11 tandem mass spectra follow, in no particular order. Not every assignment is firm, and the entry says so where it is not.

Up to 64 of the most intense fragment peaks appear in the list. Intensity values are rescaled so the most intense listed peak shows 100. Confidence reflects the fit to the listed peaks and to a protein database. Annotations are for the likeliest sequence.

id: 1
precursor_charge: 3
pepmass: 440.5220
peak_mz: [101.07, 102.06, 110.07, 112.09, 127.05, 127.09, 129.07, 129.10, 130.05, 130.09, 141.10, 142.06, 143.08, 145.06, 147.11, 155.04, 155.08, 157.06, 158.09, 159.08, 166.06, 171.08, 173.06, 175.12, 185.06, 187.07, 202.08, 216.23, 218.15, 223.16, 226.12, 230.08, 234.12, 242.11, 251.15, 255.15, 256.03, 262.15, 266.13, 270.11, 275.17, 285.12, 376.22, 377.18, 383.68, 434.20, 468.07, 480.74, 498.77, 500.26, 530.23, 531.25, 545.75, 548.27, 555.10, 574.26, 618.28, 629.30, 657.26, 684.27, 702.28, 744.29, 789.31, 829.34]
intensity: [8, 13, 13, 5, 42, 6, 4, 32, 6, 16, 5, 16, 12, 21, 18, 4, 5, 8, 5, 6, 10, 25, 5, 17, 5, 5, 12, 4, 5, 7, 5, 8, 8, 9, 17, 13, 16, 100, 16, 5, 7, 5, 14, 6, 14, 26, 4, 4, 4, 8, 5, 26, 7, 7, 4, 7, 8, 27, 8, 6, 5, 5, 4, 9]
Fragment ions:
imm R-NH3: 112.09
a1: 145.06
y1-NH3: 158.09
b1: 173.06
y1: 175.12
a2: 202.08
b2: 230.08
internal-SPG: 242.11
y2: 262.15
y5^2+: 266.13
internal-PGD: 270.11
y3: 377.18
y4: 434.20
b5: 530.23
y5: 531.25
y11^2+: 545.75
y12^2+: 574.26
y6: 618.28
b7-H2O: 684.27
b7: 702.28
b8: 789.31
Assignment: (+57.02)-DGGSRGDSPGDSR (70%)

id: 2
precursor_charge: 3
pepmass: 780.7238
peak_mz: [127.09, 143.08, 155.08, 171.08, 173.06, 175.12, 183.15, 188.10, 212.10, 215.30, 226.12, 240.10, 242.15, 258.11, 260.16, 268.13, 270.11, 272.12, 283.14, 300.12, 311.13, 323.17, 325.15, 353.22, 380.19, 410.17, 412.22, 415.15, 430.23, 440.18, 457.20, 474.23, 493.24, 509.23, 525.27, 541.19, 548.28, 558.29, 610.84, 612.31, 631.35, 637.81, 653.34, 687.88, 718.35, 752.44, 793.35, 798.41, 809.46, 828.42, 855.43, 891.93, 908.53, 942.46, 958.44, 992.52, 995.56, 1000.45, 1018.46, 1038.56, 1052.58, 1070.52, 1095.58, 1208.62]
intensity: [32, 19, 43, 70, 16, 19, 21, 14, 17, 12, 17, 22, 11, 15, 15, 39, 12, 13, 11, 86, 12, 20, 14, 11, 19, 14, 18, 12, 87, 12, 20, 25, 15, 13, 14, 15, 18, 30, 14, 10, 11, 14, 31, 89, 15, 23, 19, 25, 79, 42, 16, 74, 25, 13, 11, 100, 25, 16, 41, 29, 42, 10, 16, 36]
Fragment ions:
a2: 127.09
b2: 155.08
b6: 493.24
y15-NH3^2+: 653.34
Assignment: GPPGPSGSEGPPGLPGGVGQPGAVGEK with an M+1 precursor (25%); GSMQELDMLAGLRRSHAPQSR (15%)
Different peptides fit this precursor.

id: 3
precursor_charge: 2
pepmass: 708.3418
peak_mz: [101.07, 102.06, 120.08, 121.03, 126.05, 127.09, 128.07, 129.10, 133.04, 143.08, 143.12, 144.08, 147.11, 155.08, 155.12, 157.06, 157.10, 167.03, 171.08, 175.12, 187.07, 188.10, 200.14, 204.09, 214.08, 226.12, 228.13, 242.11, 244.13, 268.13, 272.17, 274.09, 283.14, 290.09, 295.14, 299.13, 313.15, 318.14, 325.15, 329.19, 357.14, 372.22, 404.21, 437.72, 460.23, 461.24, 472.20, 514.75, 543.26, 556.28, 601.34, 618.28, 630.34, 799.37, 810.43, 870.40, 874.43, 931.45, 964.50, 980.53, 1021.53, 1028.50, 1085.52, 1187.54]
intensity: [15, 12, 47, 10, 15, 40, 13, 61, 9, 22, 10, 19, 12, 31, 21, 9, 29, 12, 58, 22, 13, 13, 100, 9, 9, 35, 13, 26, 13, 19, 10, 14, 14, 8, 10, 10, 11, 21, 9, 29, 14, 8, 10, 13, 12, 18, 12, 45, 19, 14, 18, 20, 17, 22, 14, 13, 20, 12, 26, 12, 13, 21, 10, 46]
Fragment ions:
a2: 129.10
b2: 157.10
y1: 175.12
b3-H2O: 226.12
internal-SGP: 242.11
b3: 244.13
y2: 272.17
internal-SGPG: 299.13
b4-H2O: 313.15
y3: 329.19
y8^2+: 437.72
y4: 460.23
y10^2+: 514.75
y11^2+: 543.26
y6: 630.34
y8-CH4SO: 810.43
y8: 874.43
y9: 931.45
y10-CH4SO: 964.50
y11-CH4SO: 1021.53
y10: 1028.50
y11: 1085.52
Assignment: GVSSGPGPM(+15.99)GLMGPR (40%); GVSSGPGP(+15.99)MGLMGPR (35%)
Same sequence; the site is what is uncertain.

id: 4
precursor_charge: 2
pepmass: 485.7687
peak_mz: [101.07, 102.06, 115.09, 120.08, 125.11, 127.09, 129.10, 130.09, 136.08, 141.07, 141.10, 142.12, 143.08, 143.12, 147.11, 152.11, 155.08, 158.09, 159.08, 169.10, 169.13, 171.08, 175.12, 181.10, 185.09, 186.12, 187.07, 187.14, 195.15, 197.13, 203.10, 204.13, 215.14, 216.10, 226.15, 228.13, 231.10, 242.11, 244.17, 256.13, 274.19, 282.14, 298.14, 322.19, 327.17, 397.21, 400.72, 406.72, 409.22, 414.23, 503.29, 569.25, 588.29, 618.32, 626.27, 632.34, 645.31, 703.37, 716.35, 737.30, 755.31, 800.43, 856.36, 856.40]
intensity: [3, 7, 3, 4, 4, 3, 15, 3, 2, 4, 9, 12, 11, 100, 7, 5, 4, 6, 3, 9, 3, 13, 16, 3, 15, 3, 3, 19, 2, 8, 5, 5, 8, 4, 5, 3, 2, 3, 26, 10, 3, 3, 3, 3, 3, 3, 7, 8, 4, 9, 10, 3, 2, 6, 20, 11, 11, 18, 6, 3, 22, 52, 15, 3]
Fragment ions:
imm E: 102.06
a1: 143.12
y1-NH3: 158.09
y1: 175.12
internal-PAE: 298.14
y7^2+: 400.72
y4: 503.29
y5: 632.34
y6: 703.37
y7: 800.43
Assignment: (+57.02)-IPAETLNR (90%)
Elemental formula: C41H71N13O14 | Calculated monoisotopic mass: 969.5243 Da | Precursor error: -1.5 ppm | Explained intensity: 39%

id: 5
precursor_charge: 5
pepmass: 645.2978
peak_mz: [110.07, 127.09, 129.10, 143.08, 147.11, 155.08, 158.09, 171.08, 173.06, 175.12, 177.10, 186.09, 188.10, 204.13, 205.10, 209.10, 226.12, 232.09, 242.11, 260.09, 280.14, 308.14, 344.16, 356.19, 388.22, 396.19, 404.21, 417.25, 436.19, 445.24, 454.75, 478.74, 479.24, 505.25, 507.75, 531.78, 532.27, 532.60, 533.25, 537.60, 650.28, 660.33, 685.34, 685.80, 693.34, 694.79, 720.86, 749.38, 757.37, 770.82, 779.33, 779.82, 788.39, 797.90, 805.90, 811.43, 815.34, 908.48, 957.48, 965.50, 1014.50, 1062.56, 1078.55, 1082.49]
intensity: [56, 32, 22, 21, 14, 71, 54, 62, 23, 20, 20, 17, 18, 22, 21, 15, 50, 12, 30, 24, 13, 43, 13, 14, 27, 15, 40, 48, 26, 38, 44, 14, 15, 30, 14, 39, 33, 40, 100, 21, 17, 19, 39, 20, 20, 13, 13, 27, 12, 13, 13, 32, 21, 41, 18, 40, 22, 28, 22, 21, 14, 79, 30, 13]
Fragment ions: no ion series assigned
Assignment: unidentified

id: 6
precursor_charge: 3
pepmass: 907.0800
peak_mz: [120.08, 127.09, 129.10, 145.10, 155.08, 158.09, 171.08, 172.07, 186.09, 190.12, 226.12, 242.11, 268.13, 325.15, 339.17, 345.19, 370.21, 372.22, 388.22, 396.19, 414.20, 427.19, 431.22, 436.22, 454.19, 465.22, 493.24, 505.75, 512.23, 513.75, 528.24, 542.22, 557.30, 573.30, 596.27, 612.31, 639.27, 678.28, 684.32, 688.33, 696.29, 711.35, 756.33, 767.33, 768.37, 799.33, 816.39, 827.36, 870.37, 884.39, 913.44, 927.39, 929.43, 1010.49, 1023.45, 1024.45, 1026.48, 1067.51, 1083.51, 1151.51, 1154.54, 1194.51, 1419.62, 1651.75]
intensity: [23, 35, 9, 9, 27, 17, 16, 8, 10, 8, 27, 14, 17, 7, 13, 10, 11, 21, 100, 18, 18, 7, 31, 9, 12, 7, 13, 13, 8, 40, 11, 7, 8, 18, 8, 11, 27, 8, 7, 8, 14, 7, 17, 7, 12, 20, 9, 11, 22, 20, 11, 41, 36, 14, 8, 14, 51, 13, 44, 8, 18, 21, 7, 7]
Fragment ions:
imm F: 120.08
y1-H2O: 129.10
internal-GPA: 226.12
b3: 242.11
internal-P(+15.99)GP: 268.13
internal-GPP(+15.99)G: 325.15
internal-P(+15.99)GPA: 339.17
y4-H2O: 370.21
y4: 388.22
internal-P(+15.99)GPAG: 396.19
internal-PP(+15.99)GPA: 436.22
internal-PP(+15.99)GAD: 454.19
y10^2+: 465.22
internal-PP(+15.99)GPAG: 493.24
b11^2+: 512.23
y11^2+: 513.75
internal-P(+15.99)GADGQ: 542.22
y6: 573.30
y7: 688.33
b8: 756.33
y9: 816.39
y10: 929.43
b11: 1023.45
y11: 1026.48
y12: 1083.51
y13: 1154.54
Assignment: GAP(+15.99)GDRGEP(+15.99)GPP(+15.99)GPAGFAGPP(+15.99)GADGQP(+15.99)GAK (25%); GAP(+15.99)GDRGEPGP(+15.99)P(+15.99)GPAGFAGPP(+15.99)GADGQP(+15.99)GAK (10%)
Same sequence; the site is what is uncertain.

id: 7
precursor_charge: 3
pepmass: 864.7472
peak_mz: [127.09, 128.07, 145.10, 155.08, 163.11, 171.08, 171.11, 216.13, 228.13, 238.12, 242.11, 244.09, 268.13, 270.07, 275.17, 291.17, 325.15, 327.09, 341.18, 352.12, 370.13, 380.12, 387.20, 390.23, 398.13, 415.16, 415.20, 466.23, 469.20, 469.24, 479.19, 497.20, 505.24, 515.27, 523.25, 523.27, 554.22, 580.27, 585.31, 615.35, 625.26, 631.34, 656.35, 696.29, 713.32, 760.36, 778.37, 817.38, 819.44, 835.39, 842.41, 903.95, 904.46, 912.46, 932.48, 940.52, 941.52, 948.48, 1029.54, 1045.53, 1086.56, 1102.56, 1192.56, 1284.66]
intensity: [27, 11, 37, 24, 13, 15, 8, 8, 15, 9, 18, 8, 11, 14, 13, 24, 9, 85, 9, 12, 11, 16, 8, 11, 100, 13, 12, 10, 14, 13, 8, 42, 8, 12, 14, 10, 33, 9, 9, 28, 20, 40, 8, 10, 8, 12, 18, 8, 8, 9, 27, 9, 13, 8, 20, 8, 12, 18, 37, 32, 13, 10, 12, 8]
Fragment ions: no ion series assigned
Assignment: unknown

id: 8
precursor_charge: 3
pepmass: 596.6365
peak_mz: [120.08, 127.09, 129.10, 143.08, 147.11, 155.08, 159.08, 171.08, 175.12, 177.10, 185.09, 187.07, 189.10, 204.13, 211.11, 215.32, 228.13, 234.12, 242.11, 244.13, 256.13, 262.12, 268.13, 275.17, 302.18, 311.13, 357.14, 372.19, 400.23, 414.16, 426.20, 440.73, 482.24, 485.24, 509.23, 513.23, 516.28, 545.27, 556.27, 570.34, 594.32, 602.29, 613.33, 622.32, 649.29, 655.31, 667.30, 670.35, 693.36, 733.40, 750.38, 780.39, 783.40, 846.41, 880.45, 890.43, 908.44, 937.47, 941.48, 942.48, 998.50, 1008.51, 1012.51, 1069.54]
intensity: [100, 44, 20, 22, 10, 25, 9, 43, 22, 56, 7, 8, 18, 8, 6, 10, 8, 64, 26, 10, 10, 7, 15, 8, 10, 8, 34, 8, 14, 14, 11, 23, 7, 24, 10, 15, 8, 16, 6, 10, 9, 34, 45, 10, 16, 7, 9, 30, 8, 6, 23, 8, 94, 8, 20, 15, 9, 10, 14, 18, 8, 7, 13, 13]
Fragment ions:
y1-H2O: 129.10
y1: 147.11
b2: 159.08
y2: 204.13
a3: 228.13
internal-GPS: 242.11
b3: 256.13
internal-GPP(+15.99): 268.13
y3: 275.17
b5: 426.20
y10^2+: 440.73
internal-PP(+15.99)GPSG: 509.23
y6: 516.28
y7: 613.33
b8-H2O: 649.29
b8: 667.30
y8: 670.35
b9: 780.39
y9: 783.40
y10: 880.45
b11-H2O: 890.43
b11: 908.44
y11: 937.47
y12: 1008.51
Assignment: TGPP(+15.99)GPSGIAGPP(+15.99)GPP(+15.99)GAAGK (70%)

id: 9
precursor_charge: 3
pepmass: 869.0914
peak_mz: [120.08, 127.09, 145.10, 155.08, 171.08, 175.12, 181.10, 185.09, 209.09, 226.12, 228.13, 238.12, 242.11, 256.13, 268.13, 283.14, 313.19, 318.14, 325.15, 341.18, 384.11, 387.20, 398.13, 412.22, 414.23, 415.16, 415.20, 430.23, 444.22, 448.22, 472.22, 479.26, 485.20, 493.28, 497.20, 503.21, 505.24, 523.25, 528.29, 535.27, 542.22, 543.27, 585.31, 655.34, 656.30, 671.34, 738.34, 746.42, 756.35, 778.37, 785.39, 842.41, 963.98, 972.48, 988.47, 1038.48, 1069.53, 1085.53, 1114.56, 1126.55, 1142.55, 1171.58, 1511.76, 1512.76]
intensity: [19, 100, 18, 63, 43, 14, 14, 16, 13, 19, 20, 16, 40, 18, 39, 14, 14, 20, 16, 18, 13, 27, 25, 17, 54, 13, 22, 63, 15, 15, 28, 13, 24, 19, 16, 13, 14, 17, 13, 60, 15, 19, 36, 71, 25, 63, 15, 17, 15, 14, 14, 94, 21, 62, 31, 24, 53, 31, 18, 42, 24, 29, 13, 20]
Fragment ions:
imm F: 120.08
internal-GPA: 226.12
internal-AGP(+15.99): 242.11
internal-GPP(+15.99): 268.13
internal-GPAG: 283.14
internal-P(+15.99)GF: 318.14
internal-GPP(+15.99)G: 325.15
internal-SVGP: 341.18
y4: 414.23
internal-PP(+15.99)GF: 415.20
internal-PVGPAG: 479.26
b6-H2O: 485.20
b6: 503.21
y11^2+: 535.27
b7-H2O: 542.22
y7: 655.34
b9-H2O: 738.34
b9: 756.35
y8-NH3: 785.39
y9-NH3: 842.41
y10: 972.48
b13: 1038.48
y11: 1069.53
y12: 1126.55
Assignment: GSDGSVGPVGPAGP(+15.99)IGSAGPP(+15.99)GFP(+15.99)GAP(+15.99)GPK (20%); GSDGSVGPVGPAGP(+15.99)IGSAGPP(+15.99)GFPGAP(+15.99)GP(+15.99)K (5%); GSDGSVGPVGPAGP(+15.99)IGSAGPPGFP(+15.99)GAP(+15.99)GP(+15.99)K (5%)
Same sequence; the site is what is uncertain.

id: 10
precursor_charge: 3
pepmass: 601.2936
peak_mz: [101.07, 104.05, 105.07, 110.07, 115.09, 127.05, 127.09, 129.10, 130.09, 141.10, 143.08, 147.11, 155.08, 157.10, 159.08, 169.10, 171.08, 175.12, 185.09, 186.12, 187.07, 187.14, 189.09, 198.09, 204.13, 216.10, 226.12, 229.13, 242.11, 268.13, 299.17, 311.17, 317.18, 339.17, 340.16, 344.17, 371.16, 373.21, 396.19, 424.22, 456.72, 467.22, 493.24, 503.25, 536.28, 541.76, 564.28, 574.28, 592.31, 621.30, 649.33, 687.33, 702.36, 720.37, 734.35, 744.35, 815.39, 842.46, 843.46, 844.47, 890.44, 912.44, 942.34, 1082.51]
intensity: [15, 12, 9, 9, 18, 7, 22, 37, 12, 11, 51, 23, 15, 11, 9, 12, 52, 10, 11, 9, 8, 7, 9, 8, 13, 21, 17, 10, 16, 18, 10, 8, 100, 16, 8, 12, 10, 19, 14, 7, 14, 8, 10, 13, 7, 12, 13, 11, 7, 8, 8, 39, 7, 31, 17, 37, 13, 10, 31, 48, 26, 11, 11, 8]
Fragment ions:
internal-GP-CO: 127.09
a2: 129.10
y1-NH3: 130.09
internal-PA-CO: 141.10
internal-P(+15.99)G-CO: 143.08
y1: 147.11
internal-GP: 155.08
b2: 157.10
internal-GE-CO: 159.08
internal-PA: 169.10
internal-P(+15.99)G: 171.08
internal-AP(+15.99): 185.09
y2-H2O: 186.12
internal-GE: 187.07
y2: 204.13
internal-GPA: 226.12
internal-GAP(+15.99): 242.11
internal-GPP(+15.99): 268.13
y3-H2O: 299.17
y3: 317.18
internal-P(+15.99)GPA: 339.17
y7^2+: 344.17
internal-P(+15.99)AGE: 371.16
internal-P(+15.99)GPAG: 396.19
b5: 424.22
y10^2+: 456.72
internal-P(+15.99)GPAGA: 467.22
internal-PP(+15.99)GPAG: 493.24
y5: 503.25
y12^2+: 541.76
y6: 574.28
b7: 592.31
b8: 649.33
y7: 687.33
b9-H2O: 702.36
b9: 720.37
y8: 744.35
y9: 815.39
b11: 890.44
y10: 912.44
y12: 1082.51
Assignment: VGPP(+15.99)GPAGAP(+15.99)GPAGP(+15.99)AGEP(+15.99)GK (65%)

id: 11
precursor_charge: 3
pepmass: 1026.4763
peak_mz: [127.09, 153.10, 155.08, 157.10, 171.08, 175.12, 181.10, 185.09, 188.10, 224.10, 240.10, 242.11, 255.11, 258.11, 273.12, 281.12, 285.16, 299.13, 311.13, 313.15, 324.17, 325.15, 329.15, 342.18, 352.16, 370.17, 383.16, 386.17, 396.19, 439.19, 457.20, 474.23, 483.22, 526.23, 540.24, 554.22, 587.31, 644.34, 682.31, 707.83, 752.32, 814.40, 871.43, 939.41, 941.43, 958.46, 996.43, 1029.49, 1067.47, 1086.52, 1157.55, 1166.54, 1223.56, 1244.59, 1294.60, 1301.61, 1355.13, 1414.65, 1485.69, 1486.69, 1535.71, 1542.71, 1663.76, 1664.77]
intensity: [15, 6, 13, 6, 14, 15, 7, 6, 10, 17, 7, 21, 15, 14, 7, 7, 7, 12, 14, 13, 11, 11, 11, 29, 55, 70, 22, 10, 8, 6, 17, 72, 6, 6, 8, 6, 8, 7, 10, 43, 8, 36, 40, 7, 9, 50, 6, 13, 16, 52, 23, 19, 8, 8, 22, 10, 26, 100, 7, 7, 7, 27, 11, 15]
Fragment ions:
a2: 127.09
b2: 155.08
internal-VG: 157.10
internal-P(+15.99)G: 171.08
y1: 175.12
y3^2+: 181.10
internal-PS: 185.09
b3-H2O: 224.10
internal-GEA-H2O: 240.10
b3: 242.11
internal-GEA: 258.11
internal-GSAG: 273.12
b4-H2O: 281.12
y5-H2O^2+: 285.16
b4: 299.13
internal-PSGA: 313.15
internal-SGAP(+15.99): 329.15
y7-H2O^2+: 342.18
b5-H2O: 352.16
b5: 370.17
internal-P(+15.99)GPD: 383.16
internal-P(+15.99)GSAG: 386.17
y4-NH3: 457.20
y4: 474.23
b6: 483.22
b7: 540.24
internal-P(+15.99)GPDGN: 554.22
y5: 587.31
y6: 644.34
y16^2+: 707.83
b9: 752.32
y8: 814.40
y9: 871.43
y10-NH3: 941.43
y10: 958.46
y11: 1029.49
y12: 1086.52
y13: 1157.55
y14: 1244.59
y15: 1301.61
y16: 1414.65
y17: 1485.69
y17 M+1: 1486.69
b18: 1535.71
y18: 1542.71
b20: 1663.76
b20 M+1: 1664.77
Assignment: GPSGAP(+15.99)GPDGNKGEAGAVGAP(+15.99)GSAGASGP(+15.99)GGLP(+15.99)GER (75%)

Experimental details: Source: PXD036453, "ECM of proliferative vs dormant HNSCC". Species in the dataset: Homo sapiens and Mus musculus. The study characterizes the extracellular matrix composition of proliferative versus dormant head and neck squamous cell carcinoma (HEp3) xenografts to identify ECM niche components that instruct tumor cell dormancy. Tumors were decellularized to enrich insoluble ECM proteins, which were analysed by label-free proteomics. Tumors mechanically disrupted, decellularized by sequential buffer extraction (CNCS kit) to enrich insoluble ECM; reduced (DTT), alkylated, PNGaseF-deglycosylated, Lys-C/trypsin digested, desalted; label-free LC-MS/MS on Orbitrap. Experimental condition: strain: HEp3; material: tumor xenograft; health: head and neck squamous cell carcinoma; tumor state: proliferative; extract: decellularized ECM-enriched insoluble fraction. Peptides were produced with trypsin as the protease. Acquired on LTQ Orbitrap Velos.